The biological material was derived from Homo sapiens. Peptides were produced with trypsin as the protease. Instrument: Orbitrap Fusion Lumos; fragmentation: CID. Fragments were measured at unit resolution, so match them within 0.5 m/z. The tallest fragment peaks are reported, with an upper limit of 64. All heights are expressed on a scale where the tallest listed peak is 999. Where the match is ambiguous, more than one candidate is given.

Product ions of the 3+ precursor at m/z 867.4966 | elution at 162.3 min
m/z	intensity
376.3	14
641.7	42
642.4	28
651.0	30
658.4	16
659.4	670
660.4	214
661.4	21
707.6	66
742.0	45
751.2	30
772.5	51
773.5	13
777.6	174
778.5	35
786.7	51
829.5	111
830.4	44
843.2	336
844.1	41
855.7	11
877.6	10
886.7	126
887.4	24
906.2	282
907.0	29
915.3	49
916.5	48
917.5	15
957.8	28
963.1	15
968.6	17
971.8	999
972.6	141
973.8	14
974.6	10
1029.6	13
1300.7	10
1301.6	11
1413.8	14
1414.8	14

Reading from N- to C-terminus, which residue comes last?
Lysine, symbol K.

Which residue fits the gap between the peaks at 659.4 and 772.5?
The spacing comes out at 113.1. That corresponds to leucine or isoleucine (L/I), residue mass 113.1.

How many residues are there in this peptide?
Residue count: 21.

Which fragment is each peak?
y4 659.4 | y5 +I 772.5 | y6 +G 829.5 | b7 968.6 | b11 1413.8 | b11++ 707.6 | b12++ +S 751.2 | b13++ +A 786.7 | b14++ +L 843.2 | b15++ +S 886.7 | b16++ +G 915.3 | b17++ +I 971.8 | b12-H2O++ 742.0 | b13-H2O++ 777.6 | b16-H2O++ 906.2 | y4 13C 660.4 | y5 13C 773.5 | y6 13C 830.4 | b11 13C 1414.8

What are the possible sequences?
[+229.1629]-IGNILDLC[+57.0215]TALSALSGIPADK[+229.1629] (99%)

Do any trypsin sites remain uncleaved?
None present.